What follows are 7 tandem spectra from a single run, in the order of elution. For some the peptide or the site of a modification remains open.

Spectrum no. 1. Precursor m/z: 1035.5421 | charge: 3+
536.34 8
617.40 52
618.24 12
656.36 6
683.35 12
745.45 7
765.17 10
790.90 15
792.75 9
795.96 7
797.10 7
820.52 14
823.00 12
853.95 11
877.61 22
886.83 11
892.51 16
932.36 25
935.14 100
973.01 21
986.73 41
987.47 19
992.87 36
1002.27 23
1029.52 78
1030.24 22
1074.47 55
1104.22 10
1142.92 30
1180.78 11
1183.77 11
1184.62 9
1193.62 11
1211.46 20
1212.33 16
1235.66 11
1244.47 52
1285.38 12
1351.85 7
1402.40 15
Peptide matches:
#1 TSLPHFHHPETTRPDSN[Deamidated]IYKKPPIYK (fair)
#2 TSLPHFHHPETTRPDSNIYKKPPIYK via the M+1 peak (speculative)
Annotation (first sequence): 536.34 -> b5, 617.40 -> y5, 618.24 -> y5 13C, 683.35 -> b6, 745.45 -> y6, 820.52 -> b7, 877.61 -> b15²⁺, 935.14 -> y23³⁺, 973.01 -> y24³⁺, 1002.27 -> y25³⁺, 1029.52 -> precursor-H2O³⁺, 1074.47 -> y18²⁺, 1142.92 -> y19²⁺, 1180.78 -> b20²⁺, 1183.77 -> b10, 1184.62 -> b10 13C, 1211.46 -> y20²⁺, 1235.66 -> b21-H2O²⁺, 1244.47 -> b21²⁺, 1285.38 -> y21²⁺, 1351.85 -> y11, 1402.40 -> y23²⁺

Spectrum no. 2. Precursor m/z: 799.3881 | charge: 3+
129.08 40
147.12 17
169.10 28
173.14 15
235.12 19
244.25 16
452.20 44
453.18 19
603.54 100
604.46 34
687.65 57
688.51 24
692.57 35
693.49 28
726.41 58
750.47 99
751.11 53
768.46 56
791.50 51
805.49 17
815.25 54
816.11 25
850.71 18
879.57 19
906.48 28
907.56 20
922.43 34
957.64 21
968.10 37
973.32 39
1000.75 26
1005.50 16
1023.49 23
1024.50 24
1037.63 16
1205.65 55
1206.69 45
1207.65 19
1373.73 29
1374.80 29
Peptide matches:
#1 KSTC[Dioxidation]SSAAPSAPAPAMTISENKSK (speculative)
Annotation: 129.08 -> y1-H2O, 147.12 -> y1, 452.20 -> b4, 453.18 -> b4 13C, 603.54 -> y11²⁺, 687.65 -> y13²⁺, 692.57 -> y6, 768.46 -> b8, 805.49 -> y7, 815.25 -> y16²⁺, 850.71 -> y17²⁺, 906.48 -> y8, 907.56 -> y8 13C, 973.32 -> y20²⁺, 1005.50 -> b11-H2O, 1023.49 -> b11, 1037.63 -> y9, 1205.65 -> y11, 1206.69 -> y11 13C, 1373.73 -> y13, 1374.80 -> y13 13C

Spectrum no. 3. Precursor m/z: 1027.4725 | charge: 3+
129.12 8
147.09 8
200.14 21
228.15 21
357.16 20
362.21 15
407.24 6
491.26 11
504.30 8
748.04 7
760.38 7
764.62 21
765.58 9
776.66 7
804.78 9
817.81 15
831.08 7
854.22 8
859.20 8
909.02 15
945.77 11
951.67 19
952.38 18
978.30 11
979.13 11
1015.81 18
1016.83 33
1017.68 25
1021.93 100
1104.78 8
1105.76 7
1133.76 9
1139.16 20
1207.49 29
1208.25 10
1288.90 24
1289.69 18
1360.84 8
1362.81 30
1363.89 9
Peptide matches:
#1 NLEFYHEDVRKSDVECEN[Deamidated]GPQVESQK (fair)
#2 NLEFYHEDVRKSDVECENGPQ[Deamidated]VESQK (speculative)
Annotation (first sequence): 129.12 -> y1-H2O, 147.09 -> y1, 200.14 -> a2, 228.15 -> b2, 357.16 -> b3, 362.21 -> y3, 491.26 -> y4, 504.30 -> b4, 817.81 -> b13²⁺, 831.08 -> b21³⁺, 909.02 -> y23³⁺, 979.13 -> b25³⁺, 1016.83 -> y18²⁺, 1133.76 -> b19²⁺, 1139.16 -> y20²⁺, 1207.49 -> y21²⁺, 1288.90 -> y22²⁺, 1362.81 -> y23²⁺

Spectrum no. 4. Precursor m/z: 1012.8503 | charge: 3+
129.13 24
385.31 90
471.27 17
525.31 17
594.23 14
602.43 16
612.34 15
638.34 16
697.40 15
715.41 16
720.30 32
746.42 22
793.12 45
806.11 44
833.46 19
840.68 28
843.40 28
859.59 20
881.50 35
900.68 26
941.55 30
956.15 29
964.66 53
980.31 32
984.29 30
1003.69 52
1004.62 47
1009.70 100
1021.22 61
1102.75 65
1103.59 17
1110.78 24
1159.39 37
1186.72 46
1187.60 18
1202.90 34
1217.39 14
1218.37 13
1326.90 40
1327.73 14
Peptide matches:
#1 VERPC[Trioxidation]SLYIQNTPSKGEAGVLGSPSAVTK (tentative)
Annotation: 129.13 -> y1-H2O, 385.31 -> b3, 602.43 -> y6, 720.30 -> b6, 746.42 -> y8, 793.12 -> y17²⁺, 833.46 -> b7, 843.40 -> y18²⁺, 859.59 -> y9, 900.68 -> y19²⁺, 964.66 -> y20²⁺, 980.31 -> y28³⁺, 1021.22 -> y21²⁺, 1102.75 -> y22²⁺, 1159.39 -> y23²⁺, 1202.90 -> y24²⁺, 1326.90 -> y26²⁺

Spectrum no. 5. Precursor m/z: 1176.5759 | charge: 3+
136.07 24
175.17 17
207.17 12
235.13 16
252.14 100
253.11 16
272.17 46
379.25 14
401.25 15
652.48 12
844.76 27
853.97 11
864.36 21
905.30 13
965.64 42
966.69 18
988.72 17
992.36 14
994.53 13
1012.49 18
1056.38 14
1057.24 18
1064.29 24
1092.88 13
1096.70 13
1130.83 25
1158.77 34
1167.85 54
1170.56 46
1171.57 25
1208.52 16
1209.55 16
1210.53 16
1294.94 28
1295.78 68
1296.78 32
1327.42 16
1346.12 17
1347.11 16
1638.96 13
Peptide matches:
#1 HNPTVTGQQEQTYLPKEAPILQMEQNGDFGR via the M+1 peak (fair)
#2 HNPTVTGQQEQTYLPKEAPILQMEQN[Deamidated]GDFGR (speculative)
Annotation (first sequence): 136.07 -> imm(Y), 175.17 -> y1, 235.13 -> b2-NH3, 252.14 -> b2, 379.25 -> y3, 905.30 -> y8-NH3, 965.64 -> y17²⁺, 1012.49 -> b18²⁺, 1092.88 -> y29³⁺, 1130.83 -> y30³⁺, 1170.56 -> precursor-H2O³⁺

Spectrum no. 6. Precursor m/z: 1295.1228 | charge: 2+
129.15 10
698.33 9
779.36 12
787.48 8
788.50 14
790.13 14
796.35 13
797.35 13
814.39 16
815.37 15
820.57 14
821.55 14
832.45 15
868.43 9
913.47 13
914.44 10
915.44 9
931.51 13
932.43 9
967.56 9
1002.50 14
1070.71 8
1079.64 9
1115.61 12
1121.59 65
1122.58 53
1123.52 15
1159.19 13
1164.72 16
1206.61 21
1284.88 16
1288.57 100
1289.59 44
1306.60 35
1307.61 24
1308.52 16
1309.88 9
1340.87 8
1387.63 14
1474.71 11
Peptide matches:
#1 VSTTENSLVALSVPAED[Dehydrated]DTCNSQVK (speculative)
#2 VSTTENSLVALSVPAEDD[Dehydrated]TCNSQVK (speculative)
#3 VSTTENSLVALSVPAE[Dehydrated]DDTCNSQVK (speculative)
Annotation (first sequence): 129.15 -> y1-H2O, 779.36 -> y7, 814.39 -> b8-H2O, 832.45 -> b8, 913.47 -> b9-H2O, 931.51 -> b9, 932.43 -> b9 13C, 1002.50 -> b10, 1115.61 -> b11, 1288.57 -> y12, 1289.59 -> y12 13C, 1387.63 -> y13, 1474.71 -> y14

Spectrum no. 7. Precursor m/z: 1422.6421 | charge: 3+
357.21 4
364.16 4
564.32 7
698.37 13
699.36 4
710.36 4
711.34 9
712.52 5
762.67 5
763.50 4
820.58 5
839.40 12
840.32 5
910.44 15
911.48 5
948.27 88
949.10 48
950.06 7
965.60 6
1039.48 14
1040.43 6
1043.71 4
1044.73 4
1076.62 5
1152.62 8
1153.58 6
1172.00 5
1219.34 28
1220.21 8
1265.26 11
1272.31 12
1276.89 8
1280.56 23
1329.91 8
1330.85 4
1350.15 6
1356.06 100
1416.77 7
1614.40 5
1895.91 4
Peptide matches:
#1 SLPEHFQ[Deamidated]AEPYGLEDDTRSLAADDEGGPDLEPDYSTATR (speculative)
#2 SLPEHFQAEPYGLEDDTRSLAADDEGGPDLEPDYSTATR via the M+1 peak (speculative)
Annotation (first sequence): 564.32 -> b5, 698.37 -> y6, 699.36 -> y6 13C, 711.34 -> b6, 712.52 -> b6 13C, 910.44 -> y8, 911.48 -> b8, 1039.48 -> y9, 1152.62 -> y10, 1153.58 -> y10 13C, 1219.34 -> y23²⁺, 1272.31 -> b23²⁺, 1276.89 -> y24²⁺, 1280.56 -> y35³⁺, 1329.91 -> b24²⁺, 1356.06 -> y37³⁺, 1416.77 -> precursor-H2O³⁺, 1614.40 -> b30²⁺

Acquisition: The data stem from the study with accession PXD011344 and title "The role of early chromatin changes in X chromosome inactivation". The sample was prepared from Mus musculus. Recorded for this sample: strain: TX1072 female embryonic stem cell line or derived clone; material: embryonic stem cell nuclear extract; extract: anti-FLAG immunoprecipitation, on-bead digest. Proteolysis: trypsin. These are HCD spectra acquired on Orbitrap Fusion. Fragment tolerance: 0.5 m/z.